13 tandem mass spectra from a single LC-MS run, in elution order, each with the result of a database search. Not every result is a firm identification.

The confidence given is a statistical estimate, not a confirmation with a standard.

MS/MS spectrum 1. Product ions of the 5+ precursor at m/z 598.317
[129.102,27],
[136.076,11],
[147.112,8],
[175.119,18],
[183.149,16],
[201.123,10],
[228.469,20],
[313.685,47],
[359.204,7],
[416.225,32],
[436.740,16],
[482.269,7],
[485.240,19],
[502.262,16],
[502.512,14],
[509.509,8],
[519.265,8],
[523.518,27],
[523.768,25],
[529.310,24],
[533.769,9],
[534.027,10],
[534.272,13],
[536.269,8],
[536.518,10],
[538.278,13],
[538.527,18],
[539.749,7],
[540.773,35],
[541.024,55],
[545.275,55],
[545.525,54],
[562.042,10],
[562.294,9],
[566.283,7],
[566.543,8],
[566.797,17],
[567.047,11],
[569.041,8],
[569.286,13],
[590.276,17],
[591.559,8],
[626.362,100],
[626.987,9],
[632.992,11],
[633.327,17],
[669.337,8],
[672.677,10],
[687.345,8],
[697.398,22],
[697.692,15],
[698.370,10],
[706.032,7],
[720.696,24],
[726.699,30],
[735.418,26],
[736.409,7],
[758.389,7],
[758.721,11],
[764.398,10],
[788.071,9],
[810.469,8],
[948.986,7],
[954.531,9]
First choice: VPREPGVHTGSSRPPAPSSHGSLAPLGPSR
How sure: strong, 90%
Alternative assignments: nothing close
Calculated mass: 2986.5485 Da
Peak labels: 175.119 y1; 313.685 y6++; 359.204 y3; 416.225 y4; 436.740 b8++; 482.269 b4; 529.310 y5; 562.294 b5-NH3; 626.362 y6; 632.992 b19+++; 633.327 y13++; 697.398 y7; 697.692 b21+++; 706.032 y22+++; 726.699 b22+++; 735.418 b7; 764.398 b23+++; 788.071 b24+++; 948.986 b19++; 954.531 y10

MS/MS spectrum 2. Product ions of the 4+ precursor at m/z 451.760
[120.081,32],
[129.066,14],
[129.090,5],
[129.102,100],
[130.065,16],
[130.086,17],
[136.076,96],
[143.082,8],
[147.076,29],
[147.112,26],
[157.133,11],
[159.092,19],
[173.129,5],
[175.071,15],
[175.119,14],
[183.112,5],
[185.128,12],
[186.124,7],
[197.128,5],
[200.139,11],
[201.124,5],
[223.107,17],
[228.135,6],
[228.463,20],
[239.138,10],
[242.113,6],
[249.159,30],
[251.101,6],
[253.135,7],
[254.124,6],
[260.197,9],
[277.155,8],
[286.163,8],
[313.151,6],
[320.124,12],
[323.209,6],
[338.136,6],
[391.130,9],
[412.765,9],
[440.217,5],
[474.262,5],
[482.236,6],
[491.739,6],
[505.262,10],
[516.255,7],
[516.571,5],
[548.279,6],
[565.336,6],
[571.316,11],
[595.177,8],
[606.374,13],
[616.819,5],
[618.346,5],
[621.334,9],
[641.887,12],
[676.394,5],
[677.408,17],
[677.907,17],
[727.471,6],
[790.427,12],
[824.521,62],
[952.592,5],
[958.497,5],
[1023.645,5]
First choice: SSYIAASTAKPPKEILK
How sure: very strong, 99%
Alternative assignments: nothing close
Calculated mass: 1803.0142 Da
Peak labels: 129.102 y1-H2O; 130.086 y1-NH3; 136.076 imm Y; 147.076 a2; 147.112 y1; 175.071 b2; 260.197 y2; 320.124 b3-H2O; 323.209 KPP internal; 338.136 b3; 412.765 y7++; 482.236 b10-NH3++; 565.336 PPKEI internal; 606.374 y11++; 641.887 y12++; 677.408 y13++; 677.907 y13++ isotope; 727.471 y6; 824.521 y7; 1023.645 y9

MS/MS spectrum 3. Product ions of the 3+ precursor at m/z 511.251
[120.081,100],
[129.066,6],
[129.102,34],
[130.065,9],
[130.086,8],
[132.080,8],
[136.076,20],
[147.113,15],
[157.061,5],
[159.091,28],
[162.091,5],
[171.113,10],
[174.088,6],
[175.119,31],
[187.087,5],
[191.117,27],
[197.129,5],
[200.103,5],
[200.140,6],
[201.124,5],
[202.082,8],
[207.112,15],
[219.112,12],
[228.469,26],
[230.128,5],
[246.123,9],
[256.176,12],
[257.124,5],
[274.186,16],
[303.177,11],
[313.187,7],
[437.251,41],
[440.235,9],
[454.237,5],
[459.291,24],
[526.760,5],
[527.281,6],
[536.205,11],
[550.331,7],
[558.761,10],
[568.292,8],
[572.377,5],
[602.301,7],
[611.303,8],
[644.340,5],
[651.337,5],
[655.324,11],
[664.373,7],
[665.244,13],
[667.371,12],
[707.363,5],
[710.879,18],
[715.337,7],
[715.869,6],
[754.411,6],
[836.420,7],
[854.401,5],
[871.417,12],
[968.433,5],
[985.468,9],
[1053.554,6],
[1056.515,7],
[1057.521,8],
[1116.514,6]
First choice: AFAWSSNLSQHQR
How sure: very strong, 99%
Alternative assignments: nothing close
Calculated mass: 1530.7328 Da
Peak labels: 120.081 imm F; 159.091 imm W; 175.119 y1; 191.117 a2; 219.112 b2; 303.177 y2; 440.235 y3; 568.292 y4; 655.324 y5; 1056.515 y9; 1057.521 y9 isotope

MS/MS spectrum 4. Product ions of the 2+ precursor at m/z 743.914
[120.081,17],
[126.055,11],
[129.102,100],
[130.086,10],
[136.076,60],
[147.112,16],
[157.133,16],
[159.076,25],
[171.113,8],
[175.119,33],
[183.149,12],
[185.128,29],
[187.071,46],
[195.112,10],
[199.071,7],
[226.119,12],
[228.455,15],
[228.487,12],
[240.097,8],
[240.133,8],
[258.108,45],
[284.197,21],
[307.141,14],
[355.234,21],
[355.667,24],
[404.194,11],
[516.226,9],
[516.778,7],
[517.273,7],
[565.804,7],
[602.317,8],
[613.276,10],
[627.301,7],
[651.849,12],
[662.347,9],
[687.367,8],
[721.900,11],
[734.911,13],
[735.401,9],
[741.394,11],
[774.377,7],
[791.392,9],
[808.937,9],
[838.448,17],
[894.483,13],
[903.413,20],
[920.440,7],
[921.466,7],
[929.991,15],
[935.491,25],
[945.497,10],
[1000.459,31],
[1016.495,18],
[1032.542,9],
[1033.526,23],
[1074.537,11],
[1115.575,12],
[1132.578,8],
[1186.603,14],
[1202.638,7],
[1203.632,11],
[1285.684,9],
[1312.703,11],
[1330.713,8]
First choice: IAVAVLEETTRER
How sure: very strong, 99%
Alternative assignments: nothing close
Calculated mass: 1485.8151 Da
Peak labels: 157.133 a2; 175.119 y1; 185.128 b2; 284.197 b3; 355.234 b4; 517.273 y8++; 602.317 y10++; 651.849 y11++; 662.347 y5; 687.367 y12++; 734.911 precursor-H2O++; 735.401 precursor-NH3++; 774.377 y6-NH3; 791.392 y6; 903.413 y7-NH3; 920.440 y7; 1016.495 y8-NH3; 1033.526 y8; 1115.575 y9-NH3; 1132.578 y9; 1186.603 y10-NH3; 1203.632 y10; 1285.684 y11-NH3; 1312.703 b12

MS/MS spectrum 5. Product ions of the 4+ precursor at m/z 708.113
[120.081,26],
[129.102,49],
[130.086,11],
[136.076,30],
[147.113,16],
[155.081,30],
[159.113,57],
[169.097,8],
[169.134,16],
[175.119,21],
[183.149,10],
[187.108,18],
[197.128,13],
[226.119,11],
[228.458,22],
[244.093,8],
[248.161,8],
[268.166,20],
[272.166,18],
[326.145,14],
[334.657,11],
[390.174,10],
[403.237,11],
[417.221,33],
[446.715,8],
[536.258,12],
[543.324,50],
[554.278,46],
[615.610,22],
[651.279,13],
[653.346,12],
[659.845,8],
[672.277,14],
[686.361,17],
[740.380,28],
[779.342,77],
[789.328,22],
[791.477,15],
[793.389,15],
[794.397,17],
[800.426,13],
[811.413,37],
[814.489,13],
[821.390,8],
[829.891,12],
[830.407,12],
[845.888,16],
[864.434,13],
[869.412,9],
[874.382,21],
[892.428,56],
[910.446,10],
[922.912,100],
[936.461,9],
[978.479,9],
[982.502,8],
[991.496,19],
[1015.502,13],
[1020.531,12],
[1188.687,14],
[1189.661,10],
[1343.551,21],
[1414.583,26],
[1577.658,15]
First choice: KGTGKEQAPLEMSM(ox)HPAASAPLSVFTK
How sure: very weak, 35%
Alternative assignments: KGTGKEQAPLEM(ox)SMHPAASAPLSVFTK (very weak, 25%); anything else (weak, 40%)
The doubt is over which residue is modified.
Peak labels (top candidate): 120.081 imm F; 129.102 y1-H2O; 130.086 y1-NH3; 147.113 y1; 169.097 b2-NH3; 248.161 y2; 791.477 y7; 800.426 b8; 821.390 b15++; 910.446 y17++; 1015.502 y19++

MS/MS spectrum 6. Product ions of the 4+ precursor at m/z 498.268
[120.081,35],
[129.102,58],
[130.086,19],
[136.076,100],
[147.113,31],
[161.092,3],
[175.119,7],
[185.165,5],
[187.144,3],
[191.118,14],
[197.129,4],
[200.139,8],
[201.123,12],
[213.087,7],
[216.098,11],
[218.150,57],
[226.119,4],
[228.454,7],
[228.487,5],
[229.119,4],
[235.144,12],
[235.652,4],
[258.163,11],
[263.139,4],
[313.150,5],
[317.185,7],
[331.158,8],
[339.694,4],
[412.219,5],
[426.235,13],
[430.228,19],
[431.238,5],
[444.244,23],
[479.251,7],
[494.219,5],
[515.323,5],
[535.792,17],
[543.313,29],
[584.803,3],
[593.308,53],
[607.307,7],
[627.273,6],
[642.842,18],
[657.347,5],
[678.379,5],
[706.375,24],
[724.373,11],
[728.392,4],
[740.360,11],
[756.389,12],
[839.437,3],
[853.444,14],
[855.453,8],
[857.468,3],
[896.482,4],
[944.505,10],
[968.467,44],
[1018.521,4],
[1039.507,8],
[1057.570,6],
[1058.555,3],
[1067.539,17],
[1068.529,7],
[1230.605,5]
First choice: SDKLVYVDLLREEPDAK
How sure: very strong, 99%
Alternative assignments: nothing close
Calculated mass: 1989.0419 Da
Peak labels: 129.102 y1-H2O; 130.086 y1-NH3; 136.076 imm Y; 147.113 y1; 200.139 y2-H2O; 201.123 y2-NH3; 213.087 PD internal; 218.150 y2; 229.119 DL internal; 235.144 VY-CO internal; 263.139 VY internal; 313.150 b3-H2O; 331.158 b3; 412.219 y4-H2O; 426.235 b4-H2O; 430.228 y4; 444.244 b4; 479.251 y8++; 535.792 y9++; 543.313 b5; 593.308 y10++; 642.842 y11++; 678.379 a6; 706.375 b6; 724.373 y12++

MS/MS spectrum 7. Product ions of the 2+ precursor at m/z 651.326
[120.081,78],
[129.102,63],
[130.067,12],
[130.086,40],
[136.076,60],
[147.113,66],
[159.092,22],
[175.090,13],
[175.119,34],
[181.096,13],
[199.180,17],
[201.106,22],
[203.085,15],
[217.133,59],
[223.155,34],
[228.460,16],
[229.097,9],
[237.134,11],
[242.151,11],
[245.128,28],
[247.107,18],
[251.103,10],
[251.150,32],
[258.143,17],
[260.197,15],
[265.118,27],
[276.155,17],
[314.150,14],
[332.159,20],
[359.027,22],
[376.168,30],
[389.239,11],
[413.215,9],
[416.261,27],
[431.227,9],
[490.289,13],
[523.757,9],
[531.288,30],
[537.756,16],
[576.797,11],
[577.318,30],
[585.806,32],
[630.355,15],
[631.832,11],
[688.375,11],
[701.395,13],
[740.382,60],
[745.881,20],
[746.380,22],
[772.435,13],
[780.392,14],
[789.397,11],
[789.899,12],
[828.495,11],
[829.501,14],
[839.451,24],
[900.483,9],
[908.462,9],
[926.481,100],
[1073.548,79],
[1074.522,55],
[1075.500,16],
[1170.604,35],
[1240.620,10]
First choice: MPFSVYSTLEK
How sure: very strong, 99%
Alternative assignments: nothing close
Calculated mass: 1300.6373 Da
Peak labels: 120.081 imm F; 129.102 y1-H2O; 130.086 y1-NH3; 136.076 imm Y; 147.113 y1; 201.106 a2; 217.133 PF-CO internal; 245.128 PF internal; 251.103 YS internal; 258.143 y2-H2O; 276.155 y2; 314.150 PFS-H2O internal; 332.159 PFS internal; 376.168 b3; 389.239 y3; 431.227 PFSV internal; 490.289 y4; 576.797 y10-H2O++; 577.318 y5; 585.806 y10++; 740.382 y6; 839.451 y7; 926.481 y8; 1073.548 y9; 1170.604 y10
Likely co-fragmented peptide: EYLDYDDTRYHTMQAAVDAVAR (4+), giving 175.119 y1; 416.261 y4; 531.288 y5; 630.355 y6; 701.395 y7; 772.435 y8; 900.483 y9

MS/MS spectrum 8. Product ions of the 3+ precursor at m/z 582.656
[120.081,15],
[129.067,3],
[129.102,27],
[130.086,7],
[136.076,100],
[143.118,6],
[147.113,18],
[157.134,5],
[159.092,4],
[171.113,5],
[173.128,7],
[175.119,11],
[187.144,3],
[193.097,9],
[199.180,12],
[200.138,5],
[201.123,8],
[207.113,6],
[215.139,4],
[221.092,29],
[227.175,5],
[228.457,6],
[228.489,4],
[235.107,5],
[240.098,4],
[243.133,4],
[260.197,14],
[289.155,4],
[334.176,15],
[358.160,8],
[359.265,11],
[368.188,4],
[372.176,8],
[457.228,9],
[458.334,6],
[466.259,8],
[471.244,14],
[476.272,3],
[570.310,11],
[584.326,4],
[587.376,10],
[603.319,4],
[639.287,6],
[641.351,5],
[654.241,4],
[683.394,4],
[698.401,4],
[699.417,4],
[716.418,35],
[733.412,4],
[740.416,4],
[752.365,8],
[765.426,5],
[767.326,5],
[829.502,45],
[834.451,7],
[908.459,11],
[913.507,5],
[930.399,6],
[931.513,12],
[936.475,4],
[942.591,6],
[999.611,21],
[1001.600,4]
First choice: VTTSLEALPTGTVLTDK
How sure: strong, 90%
Alternative assignments: nothing close
Calculated mass: 1744.9458 Da
Peak labels: 129.102 y1-H2O; 130.086 y1-NH3; 147.113 y1; 173.128 a2; 201.123 b2; 466.259 y9++; 476.272 y4; 733.412 y7; 834.451 y8; 913.507 y9-H2O; 931.513 y9
Likely co-fragmented peptide: YGIIEEVVIK (2+), giving 221.092 b2; 260.197 y2; 334.176 b3; 359.265 y3; 458.334 y4; 587.376 y5; 716.418 y6; 829.502 y7; 942.591 y8; 999.611 y9

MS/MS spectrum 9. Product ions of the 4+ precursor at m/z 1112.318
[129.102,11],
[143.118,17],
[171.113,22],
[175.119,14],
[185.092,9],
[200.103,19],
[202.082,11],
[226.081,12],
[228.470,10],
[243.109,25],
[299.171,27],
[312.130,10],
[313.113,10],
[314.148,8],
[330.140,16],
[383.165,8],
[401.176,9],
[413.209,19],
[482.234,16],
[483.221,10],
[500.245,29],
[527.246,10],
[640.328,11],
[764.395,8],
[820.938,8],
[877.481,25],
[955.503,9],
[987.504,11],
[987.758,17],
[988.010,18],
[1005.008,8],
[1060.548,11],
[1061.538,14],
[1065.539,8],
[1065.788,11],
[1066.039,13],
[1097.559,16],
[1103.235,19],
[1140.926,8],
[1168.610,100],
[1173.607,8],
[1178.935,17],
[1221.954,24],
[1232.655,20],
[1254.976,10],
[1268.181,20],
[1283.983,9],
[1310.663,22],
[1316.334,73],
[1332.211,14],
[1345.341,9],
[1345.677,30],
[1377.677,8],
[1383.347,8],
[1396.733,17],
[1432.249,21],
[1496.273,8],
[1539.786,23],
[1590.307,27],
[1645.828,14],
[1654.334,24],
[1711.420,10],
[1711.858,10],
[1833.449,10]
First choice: VAQNSPSVENIQTSQAEQAKPLQEDILMQNIETVHPFRR
How sure: very strong, 99%
Alternative assignments: nothing close
Calculated mass: 4445.2398 Da
Peak labels: 143.118 a2; 171.113 b2; 175.119 y1; 185.092 SP internal; 200.103 AQ internal; 202.082 NS internal; 243.109 QN internal; 299.171 b3; 312.130 QNS-H2O internal; 330.140 QNS internal; 401.176 AQNS internal; 413.209 b4; 482.234 b5-H2O; 483.221 b5-NH3; 500.245 b5; 527.246 PSVEN internal; 640.328 PSVENI internal; 764.395 y12++; 820.938 y13++; 877.481 y14++; 1060.548 y27+++; 1103.235 y28+++; 1140.926 y29+++; 1168.610 y19++; 1178.935 y30+++; 1221.954 y31+++; 1232.655 y20++; 1254.976 y32+++; 1268.181 y21++; 1283.983 y33+++; 1316.334 y34+++; 1332.211 y22++; 1345.341 y35+++; 1345.677 y35+++ isotope; 1383.347 y36+++; 1396.733 y11; 1432.249 y24++; 1496.273 y25++; 1539.786 y26++; 1590.307 y27++; 1645.828 y28-NH3++; 1654.334 y28++

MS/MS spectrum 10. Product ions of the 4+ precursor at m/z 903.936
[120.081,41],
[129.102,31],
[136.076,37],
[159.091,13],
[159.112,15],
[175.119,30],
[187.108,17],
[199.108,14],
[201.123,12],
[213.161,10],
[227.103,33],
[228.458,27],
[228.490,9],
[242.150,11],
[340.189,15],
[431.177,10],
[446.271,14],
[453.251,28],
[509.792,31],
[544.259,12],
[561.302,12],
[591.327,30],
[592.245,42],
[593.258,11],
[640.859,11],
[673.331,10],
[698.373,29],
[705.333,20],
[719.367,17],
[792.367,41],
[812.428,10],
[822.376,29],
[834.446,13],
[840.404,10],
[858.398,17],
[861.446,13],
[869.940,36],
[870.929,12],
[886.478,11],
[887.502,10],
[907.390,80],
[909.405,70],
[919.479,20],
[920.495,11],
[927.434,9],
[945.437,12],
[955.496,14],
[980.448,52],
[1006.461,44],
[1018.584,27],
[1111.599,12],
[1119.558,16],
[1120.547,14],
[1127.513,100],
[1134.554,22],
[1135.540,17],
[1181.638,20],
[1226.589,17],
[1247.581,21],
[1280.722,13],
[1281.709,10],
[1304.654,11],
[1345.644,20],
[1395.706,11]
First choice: LAHREQVALYVDLDDVAEDDPELVDSICENAR
How sure: very strong, 99%
Alternative assignments: nothing close
Calculated mass: 3611.7050 Da
Peak labels: 136.076 imm Y; 175.119 y1; 199.108 PE-CO internal; 201.123 SI internal; 213.161 LV internal; 227.103 PE internal; 340.189 PEL internal; 453.251 b8++; 509.792 b9++; 591.327 b10++; 592.245 y5; 640.859 b11++; 673.331 y12++; 698.373 b12++; 705.333 y6; 792.367 y7; 812.428 b14++; 834.446 b7; 869.940 b15++; 907.390 y8; 919.479 b16++; 1006.461 y9; 1018.584 b9; 1119.558 y10; 1134.554 b20++; 1181.638 b10; 1247.581 b22++; 1280.722 b11; 1345.644 y12

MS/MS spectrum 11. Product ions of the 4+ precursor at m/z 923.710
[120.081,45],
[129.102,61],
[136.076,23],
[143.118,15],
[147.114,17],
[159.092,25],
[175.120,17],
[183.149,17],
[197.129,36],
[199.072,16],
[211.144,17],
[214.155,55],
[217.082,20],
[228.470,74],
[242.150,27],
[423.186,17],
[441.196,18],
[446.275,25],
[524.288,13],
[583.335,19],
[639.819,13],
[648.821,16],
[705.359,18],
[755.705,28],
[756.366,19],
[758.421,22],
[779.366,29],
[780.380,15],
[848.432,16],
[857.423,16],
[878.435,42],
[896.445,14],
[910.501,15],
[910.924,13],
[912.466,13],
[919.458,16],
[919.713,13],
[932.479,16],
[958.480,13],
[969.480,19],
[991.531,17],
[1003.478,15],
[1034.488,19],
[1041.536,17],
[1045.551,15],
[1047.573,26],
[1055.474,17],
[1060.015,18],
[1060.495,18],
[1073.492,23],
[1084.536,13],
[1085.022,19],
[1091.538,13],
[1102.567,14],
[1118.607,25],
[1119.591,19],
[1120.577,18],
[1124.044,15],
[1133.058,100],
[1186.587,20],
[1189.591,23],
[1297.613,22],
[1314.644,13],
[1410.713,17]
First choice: QLSEIEEEDKLLPTEDQSFNDLAHDVIHWIK
How sure: strong, 90%
Alternative assignments: nothing close
Calculated mass: 3690.8053 Da
Peak labels: 120.081 imm F; 129.102 y1-H2O; 147.114 y1; 159.092 imm W; 183.149 LP-CO internal; 199.072 SE-H2O internal; 211.144 LP internal; 214.155 a2; 217.082 SE internal; 242.150 b2; 441.196 b4-NH3; 446.275 y3; 524.288 y8++; 583.335 y4; 648.821 b11-H2O++; 705.359 b12-H2O++; 755.705 y19+++; 910.501 y7; 919.458 precursor-NH3++++; 919.713 precursor-NH3++++ isotope; 969.480 y16++; 1034.488 b18-NH3++; 1047.573 y8; 1084.536 y18++; 1118.607 y9; 1124.044 y19-H2O++; 1133.058 y19++; 1189.591 y20++; 1297.613 b11-NH3; 1314.644 b11; 1410.713 b12-NH3

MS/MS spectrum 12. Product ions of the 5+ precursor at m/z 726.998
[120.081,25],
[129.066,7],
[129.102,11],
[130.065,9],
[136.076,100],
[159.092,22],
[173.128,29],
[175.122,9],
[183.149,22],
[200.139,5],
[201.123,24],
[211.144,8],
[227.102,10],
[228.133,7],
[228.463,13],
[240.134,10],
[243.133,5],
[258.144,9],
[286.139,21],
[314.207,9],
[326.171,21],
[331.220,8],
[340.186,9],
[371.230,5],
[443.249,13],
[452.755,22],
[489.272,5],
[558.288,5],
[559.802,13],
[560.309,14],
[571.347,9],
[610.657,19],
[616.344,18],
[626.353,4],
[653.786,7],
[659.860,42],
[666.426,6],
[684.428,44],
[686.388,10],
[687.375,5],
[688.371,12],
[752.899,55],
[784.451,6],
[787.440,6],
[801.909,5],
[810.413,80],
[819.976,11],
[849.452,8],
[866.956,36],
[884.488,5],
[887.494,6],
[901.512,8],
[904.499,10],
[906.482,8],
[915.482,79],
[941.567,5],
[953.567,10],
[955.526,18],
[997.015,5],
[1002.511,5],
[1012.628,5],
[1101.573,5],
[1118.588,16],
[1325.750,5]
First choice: SLIEKIPTAKPELFAYPLDWSIVDSILMERR
How sure: very strong, 99%
Alternative assignments: nothing close
Calculated mass: 3629.9531 Da
Peak labels: 120.081 imm F; 136.076 imm Y; 159.092 imm W; 173.128 a2; 183.149 IP-CO internal; 200.139 AK internal; 201.123 b2; 211.144 IP internal; 227.102 PE internal; 240.134 EK-H2O internal; 243.133 IE internal; 258.144 EK internal; 314.207 b3; 326.171 PLD internal; 331.220 y2; 340.186 PEL internal; 371.230 IEK internal; 443.249 b4; 452.755 y7++; 558.288 PELFA internal; 559.802 y9++; 560.309 y9++ isotope; 571.347 b5; 610.657 y15+++; 616.344 y10++; 659.860 y11++; 684.428 b6; 752.899 y12++; 784.451 b14++; 810.413 y13++; 819.976 b15++; 866.956 y14++; 901.512 b16++; 904.499 y7; 906.482 y15-H2O++; 915.482 y15++; 953.567 b9; 997.015 y16++; 1002.511 y8-NH3; 1101.573 y9-NH3; 1118.588 y9

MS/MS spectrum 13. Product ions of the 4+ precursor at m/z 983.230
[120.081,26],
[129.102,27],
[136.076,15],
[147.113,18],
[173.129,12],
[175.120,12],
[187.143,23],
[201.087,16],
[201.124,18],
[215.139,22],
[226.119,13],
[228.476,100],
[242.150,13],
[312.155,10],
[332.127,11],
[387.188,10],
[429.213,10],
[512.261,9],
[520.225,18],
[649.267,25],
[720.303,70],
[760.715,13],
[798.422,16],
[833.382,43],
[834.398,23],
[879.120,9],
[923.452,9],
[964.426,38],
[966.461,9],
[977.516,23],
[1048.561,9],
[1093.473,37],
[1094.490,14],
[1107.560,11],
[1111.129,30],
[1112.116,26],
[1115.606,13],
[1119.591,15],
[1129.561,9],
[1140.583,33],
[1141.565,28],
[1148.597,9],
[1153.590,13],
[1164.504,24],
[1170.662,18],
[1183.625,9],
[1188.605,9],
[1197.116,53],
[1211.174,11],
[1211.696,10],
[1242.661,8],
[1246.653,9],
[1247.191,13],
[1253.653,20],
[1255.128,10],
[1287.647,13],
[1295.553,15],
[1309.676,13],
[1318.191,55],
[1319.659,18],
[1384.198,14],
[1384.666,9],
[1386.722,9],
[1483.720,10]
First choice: VTESIEDIKEKLPTHPFEADLLEMAEMIAEDEEK
How sure: strong, 90%
Alternative assignments: nothing close
Calculated mass: 3928.8850 Da
Peak labels: 120.081 imm F; 129.102 y1-H2O; 147.113 y1; 173.129 a2; 201.087 EA internal; 201.124 b2; 312.155 b3-H2O; 332.127 EMA internal; 387.188 y3-H2O; 520.225 y4; 649.267 y5; 720.303 y6; 760.715 b20+++; 798.422 b21+++; 833.382 y7; 879.120 b23+++; 964.426 y8; 1093.473 y9; 1140.583 b20++; 1164.504 y10; 1188.605 b21-NH3++; 1197.116 b21++; 1253.653 b22++; 1295.553 y11; 1309.676 b23-NH3++; 1318.191 b23++; 1384.666 y24-H2O++; 1483.720 b26++

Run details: The sample under study is from Homo sapiens. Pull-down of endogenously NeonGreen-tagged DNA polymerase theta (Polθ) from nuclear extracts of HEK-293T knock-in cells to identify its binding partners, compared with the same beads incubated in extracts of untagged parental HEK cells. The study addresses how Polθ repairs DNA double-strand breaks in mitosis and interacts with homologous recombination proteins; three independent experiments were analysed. Nuclear extracts (5 mg) immunoprecipitated with mNeonGreen-Trap magnetic agarose beads, on-bead trypsin/LysC digestion, C18 StageTip desalting; label-free nanoLC-MS/MS on Orbitrap Exploris 480. Sample details: strain: HEK-293T; material: nuclear extract; extract: mNeonGreen-Trap immunoprecipitation. For digestion, trypsin was used. The mass spectrometer used was Orbitrap Exploris 480, with HCD as the fragmentation method.